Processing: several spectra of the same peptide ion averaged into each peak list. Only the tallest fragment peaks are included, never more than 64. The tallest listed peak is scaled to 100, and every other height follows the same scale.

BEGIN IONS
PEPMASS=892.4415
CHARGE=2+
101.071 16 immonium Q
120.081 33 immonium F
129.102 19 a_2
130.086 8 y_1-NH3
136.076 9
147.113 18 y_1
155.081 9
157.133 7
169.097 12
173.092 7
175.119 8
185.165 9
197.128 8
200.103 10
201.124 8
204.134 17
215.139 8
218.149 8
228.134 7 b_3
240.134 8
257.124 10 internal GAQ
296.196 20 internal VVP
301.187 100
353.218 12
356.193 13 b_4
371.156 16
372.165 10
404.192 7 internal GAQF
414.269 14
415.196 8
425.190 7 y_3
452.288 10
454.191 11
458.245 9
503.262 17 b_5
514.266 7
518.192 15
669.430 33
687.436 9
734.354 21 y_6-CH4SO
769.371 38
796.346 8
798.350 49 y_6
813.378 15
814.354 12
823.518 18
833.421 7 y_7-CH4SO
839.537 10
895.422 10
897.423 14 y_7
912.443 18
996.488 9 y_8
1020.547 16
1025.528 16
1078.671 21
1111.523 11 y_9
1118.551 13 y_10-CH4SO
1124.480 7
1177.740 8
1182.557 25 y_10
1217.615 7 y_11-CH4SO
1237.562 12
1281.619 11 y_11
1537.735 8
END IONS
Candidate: VGAQFVADVVPFEM(ox)MK
Estimated confidence: tentative, 50%
Competing matches: VGAQFVADVVPFEMM(ox)K (tentative, 45%)
Protein match: D-mannonate oxidoreductase (uxuB, P39160)

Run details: The sample was obtained from Escherichia coli. How were the ions fragmented? By HCD.